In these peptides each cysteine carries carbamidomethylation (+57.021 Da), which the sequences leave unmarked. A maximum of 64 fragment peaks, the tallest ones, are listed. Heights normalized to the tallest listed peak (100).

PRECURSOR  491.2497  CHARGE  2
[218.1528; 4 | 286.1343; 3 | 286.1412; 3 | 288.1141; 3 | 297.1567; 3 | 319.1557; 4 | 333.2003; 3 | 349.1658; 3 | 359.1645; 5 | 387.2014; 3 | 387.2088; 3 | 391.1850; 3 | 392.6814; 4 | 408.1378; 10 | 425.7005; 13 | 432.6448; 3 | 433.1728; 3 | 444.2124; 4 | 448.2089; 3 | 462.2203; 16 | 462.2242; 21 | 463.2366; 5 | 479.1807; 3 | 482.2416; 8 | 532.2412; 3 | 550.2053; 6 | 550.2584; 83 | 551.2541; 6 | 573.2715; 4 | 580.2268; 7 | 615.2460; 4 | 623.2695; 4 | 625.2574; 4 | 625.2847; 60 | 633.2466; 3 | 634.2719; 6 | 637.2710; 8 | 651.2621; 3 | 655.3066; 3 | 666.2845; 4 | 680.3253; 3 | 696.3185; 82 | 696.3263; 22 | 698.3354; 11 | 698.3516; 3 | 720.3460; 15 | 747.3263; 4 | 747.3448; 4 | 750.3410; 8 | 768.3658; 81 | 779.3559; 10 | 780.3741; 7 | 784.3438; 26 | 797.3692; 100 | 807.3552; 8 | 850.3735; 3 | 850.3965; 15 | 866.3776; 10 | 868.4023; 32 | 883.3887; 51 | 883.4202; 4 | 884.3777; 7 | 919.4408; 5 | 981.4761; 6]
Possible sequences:
1. LATAYQ[Deamidated]DAK, probability 98%
Molecular formula: C43H68N10O16
Theoretical neutral mass: 980.4815 Da
Explained intensity: 42%
Neutral mass: 980.485 Da
Residues the ladder does not order: Q6-D7, A8-K9
Labelled peaks:
218.1528,y(2)
408.1378,internal YQ[Deamidated]D
425.7005,y(8)-H2O(2+)
444.2124,y(4)-H2O
462.2203,y(4)
479.1807,internal AYQ[Deamidated]D
482.2416,p-H2O(2+)
625.2847,y(5)
696.3185,y(6)
747.3263,b(7)-NH3
779.3559,y(7)-H2O
797.3692,y(7)
850.3965,y(8)-H2O
868.4023,y(8)

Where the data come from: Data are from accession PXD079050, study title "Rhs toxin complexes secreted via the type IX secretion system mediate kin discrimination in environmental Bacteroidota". The sample comes from Chryseobacterium nematophagum. The sample: material: culture supernatant (secreted proteins); genotype: wild type; time: overnight culture; extract: TCA precipitation. Digestion enzyme: trypsin. Measurements were performed with timsTOF HT as the instrument.